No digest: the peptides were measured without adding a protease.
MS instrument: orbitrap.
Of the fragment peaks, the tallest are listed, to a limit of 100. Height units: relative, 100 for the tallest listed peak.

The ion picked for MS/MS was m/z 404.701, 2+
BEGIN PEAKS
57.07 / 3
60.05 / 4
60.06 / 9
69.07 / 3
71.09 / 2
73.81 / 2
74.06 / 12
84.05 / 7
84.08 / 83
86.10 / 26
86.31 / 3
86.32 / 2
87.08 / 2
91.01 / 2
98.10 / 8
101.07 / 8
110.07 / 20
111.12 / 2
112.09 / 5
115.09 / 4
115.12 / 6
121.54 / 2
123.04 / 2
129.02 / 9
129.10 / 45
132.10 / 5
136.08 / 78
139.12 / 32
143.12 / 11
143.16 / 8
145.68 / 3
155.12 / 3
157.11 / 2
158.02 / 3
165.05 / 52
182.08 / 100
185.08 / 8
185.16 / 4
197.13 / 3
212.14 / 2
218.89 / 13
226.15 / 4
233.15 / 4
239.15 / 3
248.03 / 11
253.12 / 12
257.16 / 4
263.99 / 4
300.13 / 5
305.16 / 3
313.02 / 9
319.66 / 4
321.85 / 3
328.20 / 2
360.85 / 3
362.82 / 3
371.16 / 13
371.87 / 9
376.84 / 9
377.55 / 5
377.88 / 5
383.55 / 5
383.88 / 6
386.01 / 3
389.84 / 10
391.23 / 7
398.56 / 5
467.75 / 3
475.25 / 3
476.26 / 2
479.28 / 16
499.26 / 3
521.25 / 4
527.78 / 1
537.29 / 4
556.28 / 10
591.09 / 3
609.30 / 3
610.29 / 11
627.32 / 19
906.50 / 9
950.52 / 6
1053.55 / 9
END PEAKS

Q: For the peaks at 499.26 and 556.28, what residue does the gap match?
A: It works out to 57.02, which fits glycine (G) (residue mass 57.02).

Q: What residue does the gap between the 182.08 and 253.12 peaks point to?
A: A residue mass of 71.04, that of alanine (A), matches the observed gap of 71.04.

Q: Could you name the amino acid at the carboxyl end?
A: Y, that is, tyrosine.

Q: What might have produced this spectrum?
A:
1. KQANGGAY: 0.99

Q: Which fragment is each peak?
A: 84.05 immonium Q-NH3, 84.08 immonium K-NH3, 101.07 immonium Q, 136.08 immonium Y, 182.08 y1, 239.15 b2-H2O, 253.12 y2, 257.16 b2, 300.13 int. ANGG, 328.20 b3, 499.26 b5, 556.28 b6, 609.30 b7-H2O, 610.29 b7-NH3, 627.32 b7